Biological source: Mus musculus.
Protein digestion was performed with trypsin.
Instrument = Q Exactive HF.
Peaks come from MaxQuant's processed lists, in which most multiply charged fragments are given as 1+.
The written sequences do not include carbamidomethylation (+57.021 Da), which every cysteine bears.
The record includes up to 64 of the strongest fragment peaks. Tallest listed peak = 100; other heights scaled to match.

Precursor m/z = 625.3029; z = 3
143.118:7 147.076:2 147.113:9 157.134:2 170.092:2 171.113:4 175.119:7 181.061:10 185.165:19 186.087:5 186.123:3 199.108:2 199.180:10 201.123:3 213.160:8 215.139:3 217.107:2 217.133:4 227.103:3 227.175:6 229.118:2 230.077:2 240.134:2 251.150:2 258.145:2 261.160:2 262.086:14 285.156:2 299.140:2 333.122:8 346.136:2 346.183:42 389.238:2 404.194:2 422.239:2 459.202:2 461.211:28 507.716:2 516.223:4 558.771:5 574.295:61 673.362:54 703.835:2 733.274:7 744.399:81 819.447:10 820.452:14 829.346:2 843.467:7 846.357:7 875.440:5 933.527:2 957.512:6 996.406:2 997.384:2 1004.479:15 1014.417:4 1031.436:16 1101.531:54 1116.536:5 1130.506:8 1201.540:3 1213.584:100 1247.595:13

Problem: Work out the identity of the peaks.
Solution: y(1) +R 175.119, y(3) +GN 346.183, y(4) +D 461.211, y(5) +I 574.295, y(6) +V 673.362, y(7) +A 744.399, y(8) +V 843.467, y(8)^2+ 422.239, y(9) +N 957.512, b(4) 346.136, b(8) 733.274, b(9) +L 846.357, b(11) +AN 1031.436, b(12) +V 1130.506, b(13) +A 1201.540, b(11)-NH3 1014.417, a(2) 147.076, VA-CO internal 143.118, VA internal 171.113, VI-CO internal 185.165, AN internal 186.087, DL-CO internal 201.123, VI internal 213.160, DL internal 229.118, ND internal 230.077, ANV internal 285.156

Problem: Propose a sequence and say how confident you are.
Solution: SSGNSANDLANVAVIDGNR (confidence 99%)

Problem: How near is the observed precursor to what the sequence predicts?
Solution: A theoretical m/z of 625.3048 puts the error at -3.0 ppm.